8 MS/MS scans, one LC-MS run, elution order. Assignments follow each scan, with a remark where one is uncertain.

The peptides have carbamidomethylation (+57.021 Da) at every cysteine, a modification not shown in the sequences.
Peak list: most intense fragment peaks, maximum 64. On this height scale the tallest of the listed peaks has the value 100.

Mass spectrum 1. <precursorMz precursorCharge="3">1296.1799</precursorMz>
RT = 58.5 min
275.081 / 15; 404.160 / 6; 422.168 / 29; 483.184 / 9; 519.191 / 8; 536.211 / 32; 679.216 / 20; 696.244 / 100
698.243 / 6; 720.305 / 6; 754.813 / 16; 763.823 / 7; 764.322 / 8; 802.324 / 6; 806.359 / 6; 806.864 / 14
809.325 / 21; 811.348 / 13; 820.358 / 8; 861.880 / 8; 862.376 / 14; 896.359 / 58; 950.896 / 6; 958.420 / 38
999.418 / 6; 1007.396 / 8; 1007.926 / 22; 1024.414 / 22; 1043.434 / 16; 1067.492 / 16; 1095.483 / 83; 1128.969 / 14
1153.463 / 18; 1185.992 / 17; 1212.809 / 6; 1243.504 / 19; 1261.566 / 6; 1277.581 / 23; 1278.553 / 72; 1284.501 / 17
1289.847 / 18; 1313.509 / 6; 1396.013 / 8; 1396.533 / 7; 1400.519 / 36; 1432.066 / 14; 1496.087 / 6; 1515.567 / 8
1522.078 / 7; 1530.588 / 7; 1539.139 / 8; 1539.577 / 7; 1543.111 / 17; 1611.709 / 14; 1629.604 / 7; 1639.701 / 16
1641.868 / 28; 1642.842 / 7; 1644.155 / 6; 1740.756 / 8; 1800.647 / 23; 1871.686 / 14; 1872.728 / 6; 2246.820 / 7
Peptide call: YSYSVSDRHPSCSITCNAGNNDSCEQSICNCDK isolated at M+1 (99%)
Protein's organism: Nematostella vectensis
Fragment assignments: int CN 275.08 | y(3)-H2O 404.16 | y(3) 422.17 | b(4)-H2O 483.18 | y(4)-NH3 519.19 | y(4) 536.21 | y(5)-NH3 679.22 | y(5) 696.24 | b(12)²⁺ 720.31 | b(13)-H2O²⁺ 754.81 | b(13)²⁺ 763.82 | b(13)²⁺ 13C 764.32 | b(7) 802.32 | y(6) 809.33 | b(14)-H2O²⁺ 811.35 | b(14)²⁺ 820.36 | b(15)-H2O²⁺ 861.88 | b(15)-NH3²⁺ 862.38 | y(7) 896.36 | b(16)²⁺ 950.90 | b(8) 958.42 | b(17)-NH3²⁺ 999.42 | y(8)-NH3 1007.40 | b(17)²⁺ 1007.93 | y(8) 1024.41 | b(18)²⁺ 1043.43 | a(9) 1067.49 | b(9) 1095.48 | b(20)²⁺ 1128.97 | y(9) 1153.46 | b(21)²⁺ 1185.99 | b(22)²⁺ 1243.50 | b(11)-H2O 1261.57 | parent-H2O³⁺ 1289.85 | y(24)²⁺ 1396.01 | y(11) 1400.52 | y(12) 1515.57 | b(27)-NH3²⁺ 1530.59 | a(14) 1611.71 | y(13) 1629.60 | b(14) 1639.70 | b(15) 1740.76 | y(15) 1800.65 | y(16) 1871.69 | y(19) 2246.82

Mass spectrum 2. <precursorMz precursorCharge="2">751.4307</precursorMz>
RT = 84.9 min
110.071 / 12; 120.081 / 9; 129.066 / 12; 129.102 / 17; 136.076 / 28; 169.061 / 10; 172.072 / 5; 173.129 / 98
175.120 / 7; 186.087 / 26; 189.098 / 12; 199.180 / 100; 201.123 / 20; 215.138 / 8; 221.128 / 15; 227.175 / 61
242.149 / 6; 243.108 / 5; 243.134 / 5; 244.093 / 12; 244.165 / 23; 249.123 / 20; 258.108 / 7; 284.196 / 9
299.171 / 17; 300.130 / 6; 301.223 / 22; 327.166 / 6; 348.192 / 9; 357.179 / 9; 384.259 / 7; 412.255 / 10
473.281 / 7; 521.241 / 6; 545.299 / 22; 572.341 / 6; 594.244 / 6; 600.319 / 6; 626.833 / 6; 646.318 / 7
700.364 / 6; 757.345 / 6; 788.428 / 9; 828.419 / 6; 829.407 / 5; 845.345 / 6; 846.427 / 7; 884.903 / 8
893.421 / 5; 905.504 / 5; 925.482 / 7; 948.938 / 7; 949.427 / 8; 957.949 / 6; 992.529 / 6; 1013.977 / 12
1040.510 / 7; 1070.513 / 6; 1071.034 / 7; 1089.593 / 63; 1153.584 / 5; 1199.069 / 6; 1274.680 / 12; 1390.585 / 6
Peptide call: LIGQPSGYIQSLPK isolated at M+1 (99%)
Protein's organism: Nematostella vectensis
Fragment assignments: y(1)-H2O 129.10 | Y immonium 136.08 | a(2) 199.18 | b(2) 227.18 | y(2) 244.17 | b(3) 284.20 | int IGQ 299.17 | a(4) 384.26 | b(4) 412.26 | y(10)²⁺ 545.30 | y(5) 572.34 | y(11)-H2O²⁺ 600.32 | int PSGYIQ 646.32 | y(8) 905.50 | y(10) 1089.59 | y(12) 1274.68

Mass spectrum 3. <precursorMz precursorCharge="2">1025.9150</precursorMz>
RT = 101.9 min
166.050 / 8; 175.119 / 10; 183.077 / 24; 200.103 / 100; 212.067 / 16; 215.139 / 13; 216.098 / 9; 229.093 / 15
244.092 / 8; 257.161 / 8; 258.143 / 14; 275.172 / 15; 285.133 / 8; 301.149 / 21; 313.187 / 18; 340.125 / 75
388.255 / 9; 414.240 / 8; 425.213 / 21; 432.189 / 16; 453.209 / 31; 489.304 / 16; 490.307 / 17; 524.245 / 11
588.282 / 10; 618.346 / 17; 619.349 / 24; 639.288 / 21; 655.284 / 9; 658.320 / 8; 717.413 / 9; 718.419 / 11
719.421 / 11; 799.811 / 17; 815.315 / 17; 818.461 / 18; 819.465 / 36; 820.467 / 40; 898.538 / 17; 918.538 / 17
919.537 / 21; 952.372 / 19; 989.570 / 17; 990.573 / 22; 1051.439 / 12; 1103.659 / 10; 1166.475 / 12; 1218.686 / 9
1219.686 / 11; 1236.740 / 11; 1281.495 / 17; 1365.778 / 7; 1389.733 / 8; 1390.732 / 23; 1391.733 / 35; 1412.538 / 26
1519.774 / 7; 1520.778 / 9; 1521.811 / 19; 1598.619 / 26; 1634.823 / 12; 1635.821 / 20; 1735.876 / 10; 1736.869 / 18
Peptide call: GN(-17.03)GQIWMDDVHCMGYER (45%); alternatively GNGQ(-17.03)IWMDDVHCMGYER (25%); alternatively another sequence or form (30%)
The site of the modification is ambiguous.
Fragment assignments (top candidate): y(1) 175.12 | b(3) 212.07 | b(4) 340.13 | a(5) 425.21 | b(5) 453.21 | y(4) 524.25 | b(6) 639.29 | y(5) 655.28 | y(12)²⁺ 799.81 | y(6) 815.32 | y(7) 952.37 | y(8) 1051.44 | y(9) 1166.48 | y(10) 1281.50 | y(11) 1412.54 | y(12) 1598.62

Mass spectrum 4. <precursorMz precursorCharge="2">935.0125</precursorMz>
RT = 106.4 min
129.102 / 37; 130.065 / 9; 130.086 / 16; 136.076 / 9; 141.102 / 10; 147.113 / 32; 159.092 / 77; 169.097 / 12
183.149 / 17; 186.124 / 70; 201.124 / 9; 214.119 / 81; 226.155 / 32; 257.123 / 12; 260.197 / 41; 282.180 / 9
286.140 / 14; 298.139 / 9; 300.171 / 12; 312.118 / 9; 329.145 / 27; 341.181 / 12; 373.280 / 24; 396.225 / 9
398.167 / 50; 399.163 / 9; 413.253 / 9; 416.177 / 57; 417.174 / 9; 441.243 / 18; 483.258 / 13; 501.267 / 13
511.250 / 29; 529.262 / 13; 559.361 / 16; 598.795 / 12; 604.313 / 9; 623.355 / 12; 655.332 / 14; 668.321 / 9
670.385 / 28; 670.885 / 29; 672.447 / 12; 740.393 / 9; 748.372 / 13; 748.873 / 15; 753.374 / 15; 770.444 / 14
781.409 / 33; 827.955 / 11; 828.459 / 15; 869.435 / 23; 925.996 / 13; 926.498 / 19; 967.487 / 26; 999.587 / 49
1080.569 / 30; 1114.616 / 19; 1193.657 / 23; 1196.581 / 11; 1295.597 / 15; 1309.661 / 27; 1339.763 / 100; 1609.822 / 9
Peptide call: NVDSLPKDPTELWLIK isolated at M+1 (99%)
Protein's organism: Nematostella vectensis
Fragment assignments: y(1)-H2O 129.10 | y(1)-NH3 130.09 | y(1) 147.11 | W immonium 159.09 | a(2) 186.12 | int SL 201.12 | b(2) 214.12 | int PK 226.16 | y(2) 260.20 | int LW 300.17 | b(3)-NH3 312.12 | b(3) 329.15 | int PKD 341.18 | y(3) 373.28 | b(4)-H2O 398.17 | int LWL 413.25 | b(4) 416.18 | a(5) 501.27 | b(5)-H2O 511.25 | b(5) 529.26 | y(4) 559.36 | b(11)²⁺ 598.80 | b(12)²⁺ 655.33 | int PKDPTE 668.32 | y(11)²⁺ 670.39 | y(11)²⁺ 13C 670.89 | y(5) 672.45 | int PTELWL 740.39 | b(13)²⁺ 748.37 | b(13)²⁺ 13C 748.87 | y(13)²⁺ 770.44 | y(14)²⁺ 827.96 | y(14)²⁺ 13C 828.46 | b(8) 869.44 | parent-NH3²⁺ 926.00 | parent-NH3²⁺ 13C 926.50 | y(8) 999.59 | y(9) 1114.62 | b(11) 1196.58 | b(12) 1309.66 | y(11) 1339.76

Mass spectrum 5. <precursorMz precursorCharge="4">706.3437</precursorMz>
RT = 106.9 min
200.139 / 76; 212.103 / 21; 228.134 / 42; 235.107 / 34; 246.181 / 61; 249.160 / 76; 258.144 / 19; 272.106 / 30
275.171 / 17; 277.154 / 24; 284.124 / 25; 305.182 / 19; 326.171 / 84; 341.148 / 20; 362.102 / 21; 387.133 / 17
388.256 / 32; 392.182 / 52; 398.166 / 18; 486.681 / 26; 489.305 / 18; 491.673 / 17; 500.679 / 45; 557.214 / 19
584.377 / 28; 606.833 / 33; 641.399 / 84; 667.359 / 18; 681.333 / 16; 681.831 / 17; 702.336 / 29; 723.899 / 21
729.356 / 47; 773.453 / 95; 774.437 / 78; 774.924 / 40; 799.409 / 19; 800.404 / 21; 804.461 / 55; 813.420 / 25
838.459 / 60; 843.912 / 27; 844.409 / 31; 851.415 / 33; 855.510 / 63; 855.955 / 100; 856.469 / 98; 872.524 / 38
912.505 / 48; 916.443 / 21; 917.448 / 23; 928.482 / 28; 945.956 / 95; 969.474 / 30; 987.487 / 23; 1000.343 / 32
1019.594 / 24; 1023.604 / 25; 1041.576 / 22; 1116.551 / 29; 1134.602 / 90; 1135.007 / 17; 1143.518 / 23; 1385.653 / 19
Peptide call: AGVISSHFSTFPLDPADNCYGPVLQK isolated at M+2 (65%); alternatively AGVISSHFSTFPLDPADN(+0.98)CYGPVLQK isolated at M+1 (20%)
The extra dalton could be deamidation or an isotope peak.
Protein's organism: Nematostella vectensis
Fragment assignments (top candidate): a(3) 200.14 | b(3) 228.13 | y(2)-NH3 258.14 | y(2) 275.17 | int DPA 284.12 | int PLD 326.17 | y(3) 388.26 | int PADN 398.17 | y(5) 584.38 | y(6) 641.40 | y(12)²⁺ 681.33 | y(12)²⁺ 13C 681.83 | b(8) 799.41 | y(7) 804.46 | y(15)²⁺ 843.91 | y(15)²⁺ 13C 844.41 | y(16)²⁺ 917.45 | b(10)-H2O 969.47 | b(10) 987.49 | b(11)-H2O 1116.55

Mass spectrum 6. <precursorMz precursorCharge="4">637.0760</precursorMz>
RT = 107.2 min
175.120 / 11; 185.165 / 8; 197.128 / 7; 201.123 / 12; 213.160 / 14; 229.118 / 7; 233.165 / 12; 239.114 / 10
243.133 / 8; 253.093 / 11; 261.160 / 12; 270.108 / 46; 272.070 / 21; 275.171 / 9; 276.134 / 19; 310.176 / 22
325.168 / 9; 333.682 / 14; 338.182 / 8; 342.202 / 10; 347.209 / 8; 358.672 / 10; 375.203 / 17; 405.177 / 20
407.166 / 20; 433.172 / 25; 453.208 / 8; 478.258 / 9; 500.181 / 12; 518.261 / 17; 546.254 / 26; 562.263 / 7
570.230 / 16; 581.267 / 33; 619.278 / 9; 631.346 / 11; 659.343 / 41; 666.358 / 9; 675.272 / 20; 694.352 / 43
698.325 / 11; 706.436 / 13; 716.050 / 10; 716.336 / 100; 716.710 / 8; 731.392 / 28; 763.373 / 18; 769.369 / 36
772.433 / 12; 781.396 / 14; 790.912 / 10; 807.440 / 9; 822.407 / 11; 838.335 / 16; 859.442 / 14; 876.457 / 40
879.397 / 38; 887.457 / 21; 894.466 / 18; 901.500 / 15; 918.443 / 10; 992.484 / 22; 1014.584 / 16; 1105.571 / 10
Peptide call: SIHDQILSLPGDYLLYPGHDYK isolated at M+1 (99%)
Protein's organism: Nematostella vectensis
Fragment assignments: b(2) 201.12 | int PGD 270.11 | y(2) 310.18 | b(3) 338.18 | y(6)²⁺ 358.67 | int PGHD 407.17 | int PGDY 433.17 | b(4) 453.21 | int PGDYL 546.25 | y(4) 562.26 | int PGHDY 570.23 | b(5) 581.27 | y(5) 619.28 | int PGDYLL 659.34 | a(6) 666.36 | b(6) 694.35 | y(6)-H2O 698.33 | y(6) 716.34 | y(13)²⁺ 769.37 | b(7) 807.44 | b(8)-H2O 876.46 | y(7) 879.40 | b(8) 894.47 | y(8) 992.48 | y(9) 1105.57

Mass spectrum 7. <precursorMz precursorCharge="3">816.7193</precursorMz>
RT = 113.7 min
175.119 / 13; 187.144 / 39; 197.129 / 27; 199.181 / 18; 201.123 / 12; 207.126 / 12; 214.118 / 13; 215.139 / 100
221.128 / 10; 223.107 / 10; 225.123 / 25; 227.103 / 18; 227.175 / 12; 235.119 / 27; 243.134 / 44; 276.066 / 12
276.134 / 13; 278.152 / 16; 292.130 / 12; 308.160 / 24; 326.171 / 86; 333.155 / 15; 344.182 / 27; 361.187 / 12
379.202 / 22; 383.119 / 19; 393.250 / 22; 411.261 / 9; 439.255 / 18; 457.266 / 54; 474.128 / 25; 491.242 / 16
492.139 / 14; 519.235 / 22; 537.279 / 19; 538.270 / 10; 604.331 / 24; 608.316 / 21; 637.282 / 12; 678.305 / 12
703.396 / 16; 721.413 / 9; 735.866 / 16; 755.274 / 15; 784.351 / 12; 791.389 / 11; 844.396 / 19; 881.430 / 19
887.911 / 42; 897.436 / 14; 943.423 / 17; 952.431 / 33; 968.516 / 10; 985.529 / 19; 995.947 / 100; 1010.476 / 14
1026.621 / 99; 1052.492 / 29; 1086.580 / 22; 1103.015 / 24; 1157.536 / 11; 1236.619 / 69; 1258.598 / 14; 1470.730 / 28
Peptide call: ELTLSESGCPHPLELFEETMK isolated at M+1 (99%)
Protein's organism: Nematostella vectensis
Fragment assignments: int LS 201.12 | int PH-CO 207.13 | a(2) 215.14 | b(2)-H2O 225.12 | int PH 235.12 | b(2) 243.13 | y(2) 278.15 | b(3)-H2O 326.17 | b(3) 344.18 | y(3)-H2O 361.19 | y(3) 379.20 | b(4)-H2O 439.26 | b(4) 457.27 | y(5) 637.28 | y(12)²⁺ 735.87 | y(6) 784.35 | y(14)²⁺ 844.40 | y(15)²⁺ 887.91 | y(7) 897.44 | y(16)-H2O²⁺ 943.42 | y(16)²⁺ 952.43 | y(17)²⁺ 995.95 | y(18)²⁺ 1052.49 | y(19)²⁺ 1103.02 | y(10) 1236.62 | y(12) 1470.73

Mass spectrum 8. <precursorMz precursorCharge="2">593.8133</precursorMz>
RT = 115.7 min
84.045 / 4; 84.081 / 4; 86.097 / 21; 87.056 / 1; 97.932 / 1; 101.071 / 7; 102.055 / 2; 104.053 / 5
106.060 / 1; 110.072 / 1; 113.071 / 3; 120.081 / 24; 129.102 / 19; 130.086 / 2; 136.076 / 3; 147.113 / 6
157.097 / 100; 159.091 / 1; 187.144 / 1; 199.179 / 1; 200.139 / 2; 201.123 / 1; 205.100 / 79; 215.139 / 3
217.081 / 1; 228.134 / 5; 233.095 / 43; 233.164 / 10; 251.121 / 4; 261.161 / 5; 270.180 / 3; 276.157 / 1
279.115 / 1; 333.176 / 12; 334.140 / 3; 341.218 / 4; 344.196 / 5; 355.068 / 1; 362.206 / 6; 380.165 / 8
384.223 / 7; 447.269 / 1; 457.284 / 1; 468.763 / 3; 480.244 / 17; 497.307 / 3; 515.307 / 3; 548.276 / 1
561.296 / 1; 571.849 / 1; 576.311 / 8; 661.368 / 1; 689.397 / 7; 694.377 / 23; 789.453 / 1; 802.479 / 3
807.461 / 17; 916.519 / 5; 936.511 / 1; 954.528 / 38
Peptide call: TMFLTLFGEK (99%)
Termini: one end was not made by the enzyme
Fragment assignments: E-H2O immonium 84.05 | K-NH3 immonium 84.08 | L/I immonium 86.10 | E immonium 102.06 | M immonium 104.05 | F immonium 120.08 | y(1)-H2O 129.10 | y(1)-NH3 130.09 | y(1) 147.11 | int LT-CO 187.14 | a(2) 205.10 | int LT 215.14 | b(2) 233.10 | int FL-CO 233.16 | int MF-CO 251.12 | int FL 261.16 | y(2) 276.16 | int MF 279.12 | y(3) 333.18 | int FGE 334.14 | int FLT-H2O 344.20 | int FLT 362.21 | b(3) 380.17 | y(8)-H2O²⁺ 468.76 | y(4) 480.24 | y(6) 694.38 | y(7)-H2O 789.45 | y(7) 807.46 | y(8)-H2O 936.51 | y(8) 954.53

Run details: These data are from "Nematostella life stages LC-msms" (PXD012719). The analysed material came from Nematostella vectensis. The proteins underwent trypsin digestion. Which instrument and fragmentation? Q Exactive and HCD.